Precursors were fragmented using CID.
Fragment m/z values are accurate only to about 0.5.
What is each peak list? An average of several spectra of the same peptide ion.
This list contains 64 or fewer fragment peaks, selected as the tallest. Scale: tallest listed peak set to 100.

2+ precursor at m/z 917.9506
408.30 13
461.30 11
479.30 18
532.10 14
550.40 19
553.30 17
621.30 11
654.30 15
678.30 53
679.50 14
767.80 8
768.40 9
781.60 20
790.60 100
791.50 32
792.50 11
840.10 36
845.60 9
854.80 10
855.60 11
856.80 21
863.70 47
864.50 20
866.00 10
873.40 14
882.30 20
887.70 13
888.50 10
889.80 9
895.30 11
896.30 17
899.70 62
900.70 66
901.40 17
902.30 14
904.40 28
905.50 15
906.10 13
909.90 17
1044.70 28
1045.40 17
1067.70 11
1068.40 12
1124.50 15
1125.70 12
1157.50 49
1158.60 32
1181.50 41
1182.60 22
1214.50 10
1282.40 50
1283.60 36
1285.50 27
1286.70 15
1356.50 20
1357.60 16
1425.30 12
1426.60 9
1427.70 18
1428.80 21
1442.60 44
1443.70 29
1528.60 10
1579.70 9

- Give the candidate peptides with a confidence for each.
  1) GVVHC(cam)TGGYLLGAAATC(cam)K (confidence 0.99)

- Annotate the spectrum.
  790.60 y(15) 2+; 678.30 y(7); 1282.40 y(13); 1157.50 b(11); 1442.60 y(14); 1181.50 y(12); 1283.60 y(13) iso1; 840.10 y(16) 2+; 1158.60 b(11) iso1; 1443.70 y(14) iso1; 904.40 y(9); 1285.50 b(13); 1182.60 y(12) iso1; 1356.50 b(14); 550.40 y(5); 1427.70 b(15); 479.30 y(4); 553.30 b(5); 1357.60 b(14) iso1; 1286.70 b(13) iso1; 1124.50 y(11); 654.30 b(6); 905.50 y(9) iso1; 532.10 y(5)-H2O; 408.30 y(3); 1125.70 y(11) iso1; 621.30 y(6); 1067.70 y(10); 1214.50 b(12); 1528.60 b(16); 1579.70 y(15); 768.40 b(8)

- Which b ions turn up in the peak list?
  b5, b6, b8, b11, b12, b13, b14, b15 and b16.

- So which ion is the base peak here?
  Ion y(15) 2+ is the peak at m/z 790.60: the last 15 residues (HCTGGYLLGAAATCK), charge 2+.